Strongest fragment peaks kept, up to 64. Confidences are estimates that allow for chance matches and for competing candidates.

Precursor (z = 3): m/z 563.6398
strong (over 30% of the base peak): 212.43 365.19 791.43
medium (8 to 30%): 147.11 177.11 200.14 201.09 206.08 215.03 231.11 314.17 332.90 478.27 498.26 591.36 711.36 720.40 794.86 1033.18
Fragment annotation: 147.11 = y1, 200.14 = a2, 201.09 = int AE, 365.19 = y3, 478.27 = y4, 498.26 = b5, 591.36 = y5, 711.36 = b7-NH3, 720.40 = y6, 791.43 = y7
Candidate peptides:
1. NLNGVMVAVAELLSMK, 90%
Monoisotopic mass: 1687.9001 Da
Bond coverage: 7 of 15
From protein: Histone-lysine N-methyltransferase 2D (KMT2D, O14686)
Organism: Homo sapiens
Precursor neutral mass: 1687.898 Da
Order not shown by the fragments: N1-V5, M6-V9, S14-M15

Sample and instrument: Sample: Homo sapiens. Sample conditions: material: cells; extract: streptavidin pull-down of biotinylated proteins. The protease here was trypsin. The spectra were recorded on Q Exactive HF. Processing: isotope clusters collapsed and converted to charge 1; other peaks left as measured.